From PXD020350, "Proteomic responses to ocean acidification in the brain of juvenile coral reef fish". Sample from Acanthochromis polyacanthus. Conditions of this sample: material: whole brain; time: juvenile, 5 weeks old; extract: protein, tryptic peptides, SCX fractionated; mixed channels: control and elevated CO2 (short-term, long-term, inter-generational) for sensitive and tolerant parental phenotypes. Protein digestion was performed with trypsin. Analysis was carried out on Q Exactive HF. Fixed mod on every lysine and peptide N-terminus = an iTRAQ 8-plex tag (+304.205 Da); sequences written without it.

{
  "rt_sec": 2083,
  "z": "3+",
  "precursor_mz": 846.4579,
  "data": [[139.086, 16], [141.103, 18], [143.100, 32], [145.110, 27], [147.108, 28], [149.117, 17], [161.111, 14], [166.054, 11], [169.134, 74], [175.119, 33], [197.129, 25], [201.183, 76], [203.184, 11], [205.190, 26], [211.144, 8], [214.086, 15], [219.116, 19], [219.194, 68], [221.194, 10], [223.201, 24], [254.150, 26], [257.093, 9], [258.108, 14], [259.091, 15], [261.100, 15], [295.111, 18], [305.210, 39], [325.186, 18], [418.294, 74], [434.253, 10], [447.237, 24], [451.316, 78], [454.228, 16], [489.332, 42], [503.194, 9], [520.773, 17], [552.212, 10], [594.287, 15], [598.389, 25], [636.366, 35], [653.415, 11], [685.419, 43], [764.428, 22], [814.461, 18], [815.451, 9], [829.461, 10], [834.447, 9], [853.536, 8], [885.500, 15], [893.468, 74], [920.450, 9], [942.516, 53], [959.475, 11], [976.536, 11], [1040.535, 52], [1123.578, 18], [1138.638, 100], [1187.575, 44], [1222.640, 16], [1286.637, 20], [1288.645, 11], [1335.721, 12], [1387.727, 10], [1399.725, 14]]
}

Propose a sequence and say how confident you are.
LAM(ox)QEFM(ox)VLPVGAESFK
ID confidence: 99%

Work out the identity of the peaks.
y8 at 1138.638, y1 at 451.316, b1 at 418.294, int(PV-CO) at 169.134, b5 at 893.468, y6 at 942.516, b6 at 1040.535, b7 at 1187.575, y3 at 685.419, b2 at 489.332, cleaved tag at 305.210, b3 at 636.366, int(PVG) at 254.150, int(PV) at 197.129, y2 at 598.389, b4 at 764.428, b8 at 1286.637, int(FM(ox)) at 295.111, y4 at 814.461, b7-CH4SO at 1123.578, int(PVGA) at 325.186, int(PVGAE) at 454.228, b8-CH4SO at 1222.640, y5 at 885.500, b9 at 1399.725, int(QE) at 258.108, b9-CH4SO at 1335.721, b6-CH4SO at 976.536, int(M(ox)QEF) at 552.212, y5-H2O++ at 434.253, int(LP) at 211.144

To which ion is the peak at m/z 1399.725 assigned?
The peak at m/z 1399.725 is b9: the first 9 residues (LAMQEFMVL), charge 1+.

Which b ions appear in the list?
b1, b2, b3, b4, b5, b6, b7, b8 and b9.

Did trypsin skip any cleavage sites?
No missed cleavages.

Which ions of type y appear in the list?
y1, y2, y3, y4, y5, y6 and y8.